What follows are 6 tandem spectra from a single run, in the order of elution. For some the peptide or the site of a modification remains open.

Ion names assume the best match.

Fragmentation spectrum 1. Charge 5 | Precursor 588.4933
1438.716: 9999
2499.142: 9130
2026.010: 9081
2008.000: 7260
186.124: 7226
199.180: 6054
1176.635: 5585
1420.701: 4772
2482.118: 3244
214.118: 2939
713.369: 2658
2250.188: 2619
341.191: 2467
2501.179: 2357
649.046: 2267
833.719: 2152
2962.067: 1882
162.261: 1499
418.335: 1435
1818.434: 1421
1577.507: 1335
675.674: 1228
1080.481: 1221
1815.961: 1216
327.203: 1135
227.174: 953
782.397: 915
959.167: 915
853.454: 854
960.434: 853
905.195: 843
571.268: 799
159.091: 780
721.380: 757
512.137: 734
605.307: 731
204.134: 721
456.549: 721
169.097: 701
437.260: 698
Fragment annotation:
159.091 immonium W
186.124 a2
199.180 int. II-28
204.134 y2
214.118 b2
227.174 int. II
327.203 b3
341.191 y3
605.307 b11(2+)
833.719 y22(3+)
853.454 y8
1420.701 y13-18
1438.716 y13
2482.118 y22-17
2499.142 y22
Peptide: NVIIWGNHSSTQYPDVHHAIVNN[Deamidated]HGK
Chance of being right: 0.55
Could also be: NVIIWGNHSSTQYPDVHHAIVN[Deamidated]NHGK (0.35)
Localization is not certain.
Source protein: Malate dehydrogenase (LOC113046895, A0A6P6JXP0)

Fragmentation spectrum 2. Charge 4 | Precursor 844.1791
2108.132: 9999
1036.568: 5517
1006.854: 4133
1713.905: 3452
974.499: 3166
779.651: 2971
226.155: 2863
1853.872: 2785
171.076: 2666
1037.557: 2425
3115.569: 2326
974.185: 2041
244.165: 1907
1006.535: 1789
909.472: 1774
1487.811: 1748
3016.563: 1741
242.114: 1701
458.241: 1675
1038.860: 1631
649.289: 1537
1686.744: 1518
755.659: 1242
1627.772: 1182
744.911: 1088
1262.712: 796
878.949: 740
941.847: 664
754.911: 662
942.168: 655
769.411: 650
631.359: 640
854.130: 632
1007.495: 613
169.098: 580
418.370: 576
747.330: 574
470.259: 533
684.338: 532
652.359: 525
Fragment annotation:
169.098 int. AP
171.076 b2-18
226.155 y2-18
242.114 b3-18
244.165 y2
470.259 y4
631.359 y12(2+)
769.411 y7
909.472 y25(3+)
1036.568 y10
1038.860 y29(3+)
1487.811 y14
1713.905 y16
2108.132 y20
3016.563 y29-98
Peptide: STAPPPPS[Phospho]PEPKPPVTPEPEPKPAVTPTPEPK
Chance of being right: 0.40
Could also be: S[Phospho]TAPPPPSPEPKPPVTPEPEPKPAVTPTPEPK (0.30); ST[Phospho]APPPPSPEPKPPVTPEPEPKPAVTPTPEPK (0.15)
Localization is not certain.

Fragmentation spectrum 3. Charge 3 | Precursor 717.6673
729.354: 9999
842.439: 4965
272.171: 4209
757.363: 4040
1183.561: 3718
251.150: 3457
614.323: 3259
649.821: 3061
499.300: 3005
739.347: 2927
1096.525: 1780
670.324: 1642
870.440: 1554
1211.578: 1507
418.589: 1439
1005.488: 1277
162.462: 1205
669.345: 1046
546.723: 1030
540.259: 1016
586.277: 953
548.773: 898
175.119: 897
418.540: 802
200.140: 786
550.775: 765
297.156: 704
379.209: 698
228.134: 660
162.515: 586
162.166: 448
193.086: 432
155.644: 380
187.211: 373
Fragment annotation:
175.119 y1
200.140 int. NI-28
228.134 int. NI
251.150 b2
272.171 y2
379.209 b3
499.300 y4
548.773 y10-98(2+)
614.323 y5
670.324 b6
729.354 y6
739.347 b7-18
757.363 b7
842.439 y7
870.440 b8
1096.525 y10-98
1183.561 y11-98
1211.578 b12-98
Peptide: LHQSGFSLSGS[Phospho]QIDDNIPR
Chance of being right: 0.98
Monoisotopic mass: 2149.9794 Da
Precursor error: +0.3 ppm
Source protein: Dihydropyrimidinase-related protein 2 (LOC113109711, A0A6P6Q720)
Order not shown by the fragments: L1-H2, S4-F6, S9-Q12, N16-I17

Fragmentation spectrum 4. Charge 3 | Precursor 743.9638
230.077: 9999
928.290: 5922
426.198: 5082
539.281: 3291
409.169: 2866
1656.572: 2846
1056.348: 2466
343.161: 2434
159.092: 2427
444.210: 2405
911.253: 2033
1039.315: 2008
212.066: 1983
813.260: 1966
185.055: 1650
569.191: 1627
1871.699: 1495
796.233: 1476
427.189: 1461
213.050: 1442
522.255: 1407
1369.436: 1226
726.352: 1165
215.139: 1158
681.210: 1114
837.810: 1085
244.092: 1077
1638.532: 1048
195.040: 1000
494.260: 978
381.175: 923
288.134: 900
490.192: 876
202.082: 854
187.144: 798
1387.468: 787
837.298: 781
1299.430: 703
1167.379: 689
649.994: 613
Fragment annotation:
159.092 immonium W
187.144 int. LT-28
202.082 a2
212.066 b2-18
213.050 b2-17
215.139 int. LT
230.077 b2
244.092 int. DQ
288.134 int. WT
343.161 b3
426.198 b4-18
444.210 b4
490.192 int. WTSD
539.281 b5-18
569.191 y6
681.210 y7-17
726.352 b6-17
796.233 y8-17
813.260 y8
928.290 y9
1039.315 y10-17
1056.348 y10
1167.379 y11-17
1299.430 y12
1369.436 y13-17
1656.572 y15-17
Peptide: DNLTLWTSDQQDDEGGEGNN and a sodium ion in place of a proton (+21.982 Da), position not fixed by the fragments
Chance of being right: 0.40

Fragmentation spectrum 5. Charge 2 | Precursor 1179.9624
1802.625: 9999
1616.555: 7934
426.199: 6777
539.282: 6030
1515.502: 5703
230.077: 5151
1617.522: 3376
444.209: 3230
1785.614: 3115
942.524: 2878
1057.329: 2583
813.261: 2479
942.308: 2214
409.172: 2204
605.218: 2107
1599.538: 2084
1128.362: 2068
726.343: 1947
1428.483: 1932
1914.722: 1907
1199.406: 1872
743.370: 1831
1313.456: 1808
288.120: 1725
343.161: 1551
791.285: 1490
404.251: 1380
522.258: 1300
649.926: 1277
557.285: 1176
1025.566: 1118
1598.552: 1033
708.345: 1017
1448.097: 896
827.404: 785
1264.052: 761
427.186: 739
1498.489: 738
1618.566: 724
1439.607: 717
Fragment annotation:
230.077 b2
343.161 b3
426.199 b4-18
427.186 b4-17
444.209 b4
539.282 b5-18
557.285 b5
605.218 y7
726.343 b6-17
743.370 b6
813.261 y9
827.404 b7-17
942.308 y10
1057.329 y11
1128.362 y12
1199.406 y13
1313.456 y14
1428.483 y15
1498.489 y16-17
1515.502 y16
1598.552 y17-18
1599.538 y17-17
1616.555 y17
1785.614 y18-17
1802.625 y18
Peptide: DNLTLWTSDNAADEGEGGDGGEN plus a sodium ion in place of a proton (+21.982 Da), site not determined
Chance of being right: 0.90

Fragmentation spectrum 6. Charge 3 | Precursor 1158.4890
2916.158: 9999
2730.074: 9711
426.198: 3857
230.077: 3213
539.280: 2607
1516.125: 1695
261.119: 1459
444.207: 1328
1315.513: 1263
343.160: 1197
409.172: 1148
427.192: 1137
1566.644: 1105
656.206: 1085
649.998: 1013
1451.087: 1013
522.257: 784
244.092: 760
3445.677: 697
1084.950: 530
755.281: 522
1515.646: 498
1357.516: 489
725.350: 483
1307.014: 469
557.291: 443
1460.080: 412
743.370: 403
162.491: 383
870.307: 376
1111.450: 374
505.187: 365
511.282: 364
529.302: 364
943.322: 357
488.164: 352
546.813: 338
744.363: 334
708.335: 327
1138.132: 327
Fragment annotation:
230.077 b2
244.092 y2-17
261.119 y2
343.160 b3
426.198 b4-18
444.207 b4
488.164 y4-17
505.187 y4
539.280 b5-18
557.291 b5
656.206 y5
743.370 b6
755.281 y6
870.307 y7
1084.950 y19(2+)
1111.450 y9
1307.014 y23-17(2+)
1315.513 y23(2+)
1357.516 y24-17(2+)
Peptide: DNLTLWTSDMQGDGEEQNKEALQDVEDENQ plus a sodium ion in place of a proton (+21.982 Da), site not determined
Chance of being right: 0.40

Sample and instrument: The specimen is from Carassius carassius. Sample conditions: material: brain; extract: phosphopeptides (TiO2 enrichment). Proteins were digested with trypsin. Measurements were performed with Q Exactive as the instrument.